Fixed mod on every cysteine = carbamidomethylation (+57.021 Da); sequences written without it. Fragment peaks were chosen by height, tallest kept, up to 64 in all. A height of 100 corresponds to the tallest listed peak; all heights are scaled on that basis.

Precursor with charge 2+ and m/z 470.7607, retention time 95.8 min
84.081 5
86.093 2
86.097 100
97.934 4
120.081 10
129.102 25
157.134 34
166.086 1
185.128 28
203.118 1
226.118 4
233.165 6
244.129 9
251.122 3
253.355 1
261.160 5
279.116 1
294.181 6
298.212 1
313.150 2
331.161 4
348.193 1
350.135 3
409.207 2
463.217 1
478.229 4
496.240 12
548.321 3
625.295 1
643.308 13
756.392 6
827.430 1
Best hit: LAIFSDKF [99%]
Share of listed intensity explained: 85%
Cleavages seen: 7 of 7
From protein: Vitellogenin (NEMVEDRAFT_v1g205229, A7S177)
Location: 717-724
Specificity: one end was not made by the enzyme
Order not shown by the fragments: none
Identified fragments:
- imm K-NH3, 84.081
- imm L/I, 86.097
- imm F, 120.081
- a2, 157.134
- y1, 166.086
- b2, 185.128
- int IF-CO, 233.165
- int DK, 244.129
- int IF, 261.160
- y2, 294.181
- b3, 298.212
- y5-H2O^2+, 313.150
- int SDK, 331.161
- int IFS, 348.193
- int FSD, 350.135
- y3, 409.207
- int IFSD, 463.217
- y4-H2O, 478.229
- y4, 496.240
- y5-H2O, 625.295
- y5, 643.308
- y6, 756.392
- y7, 827.430

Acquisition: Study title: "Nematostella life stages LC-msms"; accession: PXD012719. The sample material stems from Nematostella vectensis. The protease here was trypsin. Instrument: Q Exactive, HCD.